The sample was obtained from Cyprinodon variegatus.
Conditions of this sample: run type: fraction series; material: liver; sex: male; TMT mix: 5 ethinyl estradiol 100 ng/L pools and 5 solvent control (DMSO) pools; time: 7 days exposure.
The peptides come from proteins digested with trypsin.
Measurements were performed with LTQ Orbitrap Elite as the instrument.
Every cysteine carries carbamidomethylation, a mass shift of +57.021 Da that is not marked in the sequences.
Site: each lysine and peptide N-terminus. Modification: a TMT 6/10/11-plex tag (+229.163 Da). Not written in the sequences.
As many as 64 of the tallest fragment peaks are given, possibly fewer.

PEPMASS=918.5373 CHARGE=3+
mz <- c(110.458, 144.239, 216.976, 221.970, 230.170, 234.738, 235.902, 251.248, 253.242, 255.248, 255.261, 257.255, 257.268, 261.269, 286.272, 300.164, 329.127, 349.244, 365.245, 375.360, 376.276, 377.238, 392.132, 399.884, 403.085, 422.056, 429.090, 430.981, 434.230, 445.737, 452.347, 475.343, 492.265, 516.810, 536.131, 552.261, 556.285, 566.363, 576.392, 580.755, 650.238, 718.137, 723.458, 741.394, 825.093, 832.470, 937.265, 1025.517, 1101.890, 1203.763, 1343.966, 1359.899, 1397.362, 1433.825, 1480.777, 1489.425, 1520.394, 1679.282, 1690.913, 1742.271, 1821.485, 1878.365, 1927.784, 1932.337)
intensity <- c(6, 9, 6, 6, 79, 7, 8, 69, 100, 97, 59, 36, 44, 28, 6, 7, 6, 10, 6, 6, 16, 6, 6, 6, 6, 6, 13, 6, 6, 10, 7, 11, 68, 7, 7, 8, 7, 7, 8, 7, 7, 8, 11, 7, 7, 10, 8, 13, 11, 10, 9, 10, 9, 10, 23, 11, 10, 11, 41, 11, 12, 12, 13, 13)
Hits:
1. FDPFSNEGKPLVIQFTVK: 90%
Modified residues: only the fixed ones
Calculated mass: 2752.5772 Da
Precursor error: +4.7 ppm
Explained intensity: 25%
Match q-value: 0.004
Protein: Calreticulin (A0A3Q2G0E5)
Position in protein: 80-97
Taxon: Cyprinodon variegatus
Neutral mass: 2752.590 Da
Order not fixed by the main ion series: P3-K9, P10-L11, V12-Q14
Ions assigned: 376.28 y1 +K, 475.34 y2 +V, 576.39 y3 +T, 723.46 y4 +F, 377.24 b1 +F, 492.27 b2 +D, 1480.78 b9, 1690.91 b11 +PL, 349.24 a1, 230.17 cleaved tag